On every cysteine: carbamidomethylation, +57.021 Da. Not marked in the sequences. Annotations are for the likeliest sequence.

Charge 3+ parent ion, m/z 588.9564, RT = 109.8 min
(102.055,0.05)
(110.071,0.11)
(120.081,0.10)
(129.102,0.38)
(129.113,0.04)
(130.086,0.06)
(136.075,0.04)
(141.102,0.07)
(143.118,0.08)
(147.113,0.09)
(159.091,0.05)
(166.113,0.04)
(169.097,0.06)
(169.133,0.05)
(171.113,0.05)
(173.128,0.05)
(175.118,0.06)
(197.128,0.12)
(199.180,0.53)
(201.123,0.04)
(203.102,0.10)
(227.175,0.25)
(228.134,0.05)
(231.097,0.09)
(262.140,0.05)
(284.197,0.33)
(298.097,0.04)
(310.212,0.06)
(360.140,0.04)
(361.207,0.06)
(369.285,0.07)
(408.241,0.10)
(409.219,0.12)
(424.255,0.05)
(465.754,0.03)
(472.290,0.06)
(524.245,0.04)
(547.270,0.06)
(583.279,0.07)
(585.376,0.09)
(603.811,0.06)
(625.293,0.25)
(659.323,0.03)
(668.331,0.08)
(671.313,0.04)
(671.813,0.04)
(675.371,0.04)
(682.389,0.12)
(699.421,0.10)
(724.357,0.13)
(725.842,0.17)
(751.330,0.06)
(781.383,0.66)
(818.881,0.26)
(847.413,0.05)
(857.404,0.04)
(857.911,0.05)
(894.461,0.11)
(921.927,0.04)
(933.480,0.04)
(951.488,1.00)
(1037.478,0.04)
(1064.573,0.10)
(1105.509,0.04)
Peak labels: y1 +R at 175.12, y2^2 +R at 166.11, y6^2 at 408.24, y7^2 +D at 465.75, y9^2 +FE at 603.81, y10^2 +E at 668.33, y11^2 +D at 725.84, y12^2 +W at 818.88, y10-18^2 at 659.32, prec-17^3 at 583.28, Imm-E at 102.06, Imm-F at 120.08, Imm-R at 129.11, Imm-W at 159.09
ID: KWDEFEDLLEERR
Match probability: 90%
Mods: none
Elemental formula: C78H117N21O26
Theoretical neutral mass: 1763.8479 Da
Share of listed intensity explained: 15%
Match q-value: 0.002
Source protein: Dihydroxyacetone phosphate acyltransferase (Gnpat, P98192)
Position in protein: 30-42
Taxon: Mus musculus
Order taken from the database: F5-E6, L8-E11
Looks chimeric with: KFPVLNPATEEVICHVEEGDKADVDK (5+), giving y1 at 147.11, y2 at 262.14, y3 at 361.21, b4 at 472.29, y5 at 547.27, b5 at 585.38, y6 at 675.37, b6 at 699.42, y8 at 847.41

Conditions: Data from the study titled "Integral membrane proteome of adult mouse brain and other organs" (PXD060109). Organism(s): Mus musculus. Sample conditions: genotype: wild type; material: lung; extract: integral membrane fraction (carbonate-extracted); time: adult. Protease used: trypsin.